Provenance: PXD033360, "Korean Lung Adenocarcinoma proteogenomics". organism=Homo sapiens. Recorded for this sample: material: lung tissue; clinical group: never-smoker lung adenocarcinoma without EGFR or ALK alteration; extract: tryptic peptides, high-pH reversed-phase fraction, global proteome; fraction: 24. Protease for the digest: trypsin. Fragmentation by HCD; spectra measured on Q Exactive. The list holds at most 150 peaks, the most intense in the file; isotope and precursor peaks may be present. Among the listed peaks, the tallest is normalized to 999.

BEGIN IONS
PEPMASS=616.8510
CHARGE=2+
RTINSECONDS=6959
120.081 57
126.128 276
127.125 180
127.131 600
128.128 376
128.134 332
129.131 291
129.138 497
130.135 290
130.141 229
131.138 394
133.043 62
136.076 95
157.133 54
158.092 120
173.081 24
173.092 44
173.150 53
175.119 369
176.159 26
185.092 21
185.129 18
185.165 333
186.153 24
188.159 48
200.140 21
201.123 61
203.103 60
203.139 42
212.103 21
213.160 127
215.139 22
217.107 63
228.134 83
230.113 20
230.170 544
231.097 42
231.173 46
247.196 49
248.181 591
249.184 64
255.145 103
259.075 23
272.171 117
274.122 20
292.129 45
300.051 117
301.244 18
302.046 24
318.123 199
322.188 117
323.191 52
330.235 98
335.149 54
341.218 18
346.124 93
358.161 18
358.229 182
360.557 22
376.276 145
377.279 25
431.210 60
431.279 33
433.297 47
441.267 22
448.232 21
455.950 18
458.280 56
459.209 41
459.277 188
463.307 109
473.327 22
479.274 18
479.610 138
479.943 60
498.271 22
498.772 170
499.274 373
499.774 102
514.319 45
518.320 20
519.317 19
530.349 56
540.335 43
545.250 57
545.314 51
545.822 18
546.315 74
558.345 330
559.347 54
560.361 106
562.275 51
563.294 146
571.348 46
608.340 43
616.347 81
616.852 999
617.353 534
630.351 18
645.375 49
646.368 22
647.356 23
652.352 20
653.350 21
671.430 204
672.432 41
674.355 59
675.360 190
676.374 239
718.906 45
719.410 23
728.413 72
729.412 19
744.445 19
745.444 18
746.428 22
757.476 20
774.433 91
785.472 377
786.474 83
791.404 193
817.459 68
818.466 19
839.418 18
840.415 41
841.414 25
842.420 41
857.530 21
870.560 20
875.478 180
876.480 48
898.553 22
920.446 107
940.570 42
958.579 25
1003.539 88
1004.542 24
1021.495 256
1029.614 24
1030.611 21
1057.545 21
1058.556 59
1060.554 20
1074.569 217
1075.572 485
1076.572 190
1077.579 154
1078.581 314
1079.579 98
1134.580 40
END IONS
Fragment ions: 175.119 [y1], 335.149 [y2], 448.232 [y3], 562.275 [y4], 675.360 [y5], 774.433 [y6], 875.478 [y7], 358.229 [b1], 459.277 [b2], 558.345 [b3], 671.430 [b4], 785.472 [b5], 898.553 [b6], 158.092 [y1-NH3], 318.123 [y2-NH3], 431.210 [y3-NH3], 545.250 [y4-NH3], 441.267 [b2-H2O], 540.335 [b3-H2O], 330.235 [a1], 431.279 [a2], 530.349 [a3], 757.476 [a5], 870.560 [a6], 608.340 [p-NH3++], 616.852 [p++], 341.218 [internal-INI], 133.043 [immonium C(cam)], 230.170 [cleaved tag], 126.128 [tag reporter], 127.125 [tag reporter], 127.131 [tag reporter], 128.128 [tag reporter], 128.134 [tag reporter], 129.131 [tag reporter], 129.138 [tag reporter], 130.135 [tag reporter], 130.141 [tag reporter], 131.138 [tag reporter], 231.173 [cleaved tag iso1], 559.347 [b3 iso1], 617.353 [p++ iso1], 672.432 [b4 iso1], 786.474 [b5 iso1], 876.480 [y7 iso1]
Interpretation: [TMT6plex]-QTVINIC[Carbamidomethyl]R (99%)
Calculated monoisotopic mass: 1231.6910 Da | Precursor mass error: -2.9 ppm | Bond coverage: 7 of 7 | Protein match: Ral GTPase-activating protein subunit beta (RALGAPB, Q86X10) | Taxon: Homo sapiens | Measured neutral mass: 1231.687 Da | Order not fixed by the main ion series: none